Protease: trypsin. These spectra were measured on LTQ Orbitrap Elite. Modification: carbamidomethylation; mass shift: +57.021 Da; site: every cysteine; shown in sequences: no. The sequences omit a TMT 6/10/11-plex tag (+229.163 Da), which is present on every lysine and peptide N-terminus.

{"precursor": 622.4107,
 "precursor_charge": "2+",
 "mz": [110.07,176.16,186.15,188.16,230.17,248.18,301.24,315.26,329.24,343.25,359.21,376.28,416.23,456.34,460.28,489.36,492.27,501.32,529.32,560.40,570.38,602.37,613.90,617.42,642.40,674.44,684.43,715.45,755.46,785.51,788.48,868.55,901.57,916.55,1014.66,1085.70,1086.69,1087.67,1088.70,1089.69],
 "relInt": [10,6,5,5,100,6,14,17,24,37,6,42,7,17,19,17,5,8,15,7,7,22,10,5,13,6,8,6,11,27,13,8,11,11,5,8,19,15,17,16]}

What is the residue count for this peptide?
7 residues in total.

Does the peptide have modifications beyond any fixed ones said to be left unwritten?
Modifications to report: none.

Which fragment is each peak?
intact tag (230.17) | a1 (315.26) | b1 (343.25) | y1 (376.28) | b2 (456.34) | y2 (489.36) | y3 (560.40) | b3 (570.38) | prec-NH3^2 (613.90) | y4 (674.44) | b4 (684.43) | b5 (755.46) | y5 (788.48) | b6 (868.55) | y6 (901.57)

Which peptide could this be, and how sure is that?
LINNAIK
Estimated confidence: 0.98